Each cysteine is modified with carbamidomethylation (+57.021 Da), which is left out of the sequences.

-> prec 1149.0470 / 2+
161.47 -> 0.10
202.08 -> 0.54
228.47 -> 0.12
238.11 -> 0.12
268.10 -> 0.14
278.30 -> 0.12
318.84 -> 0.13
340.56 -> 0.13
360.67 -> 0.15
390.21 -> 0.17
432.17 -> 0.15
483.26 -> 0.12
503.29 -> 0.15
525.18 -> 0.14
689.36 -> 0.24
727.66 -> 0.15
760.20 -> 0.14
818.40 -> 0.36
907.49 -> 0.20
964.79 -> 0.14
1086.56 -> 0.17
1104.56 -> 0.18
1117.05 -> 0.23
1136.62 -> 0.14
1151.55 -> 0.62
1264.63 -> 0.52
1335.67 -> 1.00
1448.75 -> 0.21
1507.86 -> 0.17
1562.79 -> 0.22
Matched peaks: 390.21 = y3, 503.29 = y4, 689.36 = y6, 818.40 = y7, 1151.55 = y10, 1264.63 = y11, 1335.67 = y12, 1448.75 = y13, 1562.79 = y14, 202.08 = b2, 1117.05 = p-CH4SO++
Leading candidate: SNITGDM[+15.9949]NIAID[-18.0106]HVEGELTNR
How sure: high, 85%
PTMs: oxidation on M7 and dehydration on D12
Molecular formula: C94H153N29O36S
Calculated monoisotopic mass: 2296.0754 Da
Error: +1.8 ppm
Intensity explained: 61%
Bonds covered: 10 of 20
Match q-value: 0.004
Protein: T9SS type A sorting domain-containing protein (Fjoh_3108, A5FF99)
Residues: 131-151
Order not fixed by the main ion series: S1-N2, I3-M7, D12-V14, G16-E17, T19-R21

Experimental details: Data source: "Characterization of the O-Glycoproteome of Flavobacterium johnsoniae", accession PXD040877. organism=Flavobacterium johnsoniae UW101. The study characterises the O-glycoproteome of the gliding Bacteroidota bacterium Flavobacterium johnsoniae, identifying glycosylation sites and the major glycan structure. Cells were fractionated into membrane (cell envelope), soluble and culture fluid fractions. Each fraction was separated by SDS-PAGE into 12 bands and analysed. Experimental condition: strain: UW101; extract: SDS-PAGE gel bands, trypsin digest. Proteins were subjected to digestion with trypsin. Mass spectrometer used: Orbitrap Fusion Lumos.